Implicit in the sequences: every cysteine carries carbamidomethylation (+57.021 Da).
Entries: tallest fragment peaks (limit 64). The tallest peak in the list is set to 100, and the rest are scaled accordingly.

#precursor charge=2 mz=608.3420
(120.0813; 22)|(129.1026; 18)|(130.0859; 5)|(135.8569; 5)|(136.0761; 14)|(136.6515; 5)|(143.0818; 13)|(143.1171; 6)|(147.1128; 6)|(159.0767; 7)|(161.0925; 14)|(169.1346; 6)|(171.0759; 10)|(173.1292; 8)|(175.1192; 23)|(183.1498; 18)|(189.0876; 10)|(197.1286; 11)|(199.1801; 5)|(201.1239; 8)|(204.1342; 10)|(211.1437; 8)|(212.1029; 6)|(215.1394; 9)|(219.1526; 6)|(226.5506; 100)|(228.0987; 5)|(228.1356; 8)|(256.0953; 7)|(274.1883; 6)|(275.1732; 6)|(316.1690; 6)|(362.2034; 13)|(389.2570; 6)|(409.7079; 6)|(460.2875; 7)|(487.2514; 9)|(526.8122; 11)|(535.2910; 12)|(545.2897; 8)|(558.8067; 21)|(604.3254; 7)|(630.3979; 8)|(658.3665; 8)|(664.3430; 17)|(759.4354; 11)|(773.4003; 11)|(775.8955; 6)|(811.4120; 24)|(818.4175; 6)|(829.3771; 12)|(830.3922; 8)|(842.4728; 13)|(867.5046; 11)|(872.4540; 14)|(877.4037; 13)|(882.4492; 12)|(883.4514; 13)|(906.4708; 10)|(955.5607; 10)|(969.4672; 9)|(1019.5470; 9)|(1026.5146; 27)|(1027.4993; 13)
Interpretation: VPLM[+15.9949]EAVALTR [0.90]
PTMs: oxidation on M4
Monoisotopic mass: 1214.6693 Da
Mass error: +0.1 ppm
Matched intensity: 18%
Backbone bonds with an ion: 7 of 10
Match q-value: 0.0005
Measured neutral mass: 1214.669 Da
Order taken from the database: A6-V7, A8-T10
Fragment matches: 169.1346 a2, 175.1192 y1, 197.1286 b2, 460.2875 y4, 526.8122 y10-CH4SO 2+, 558.8067 y10 2+, 630.3979 y6, 759.4354 y7, 842.4728 y8-CH4SO, 906.4708 y8, 955.5607 y9-CH4SO, 1019.5470 y9

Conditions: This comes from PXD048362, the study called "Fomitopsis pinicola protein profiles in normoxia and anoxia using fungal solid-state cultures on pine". The sample analysed here came from Fomitopsis pinicola. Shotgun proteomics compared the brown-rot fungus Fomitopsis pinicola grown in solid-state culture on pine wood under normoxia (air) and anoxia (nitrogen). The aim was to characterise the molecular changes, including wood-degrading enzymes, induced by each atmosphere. The proteins had been digested by trypsin. MS used: Orbitrap Exploris 480.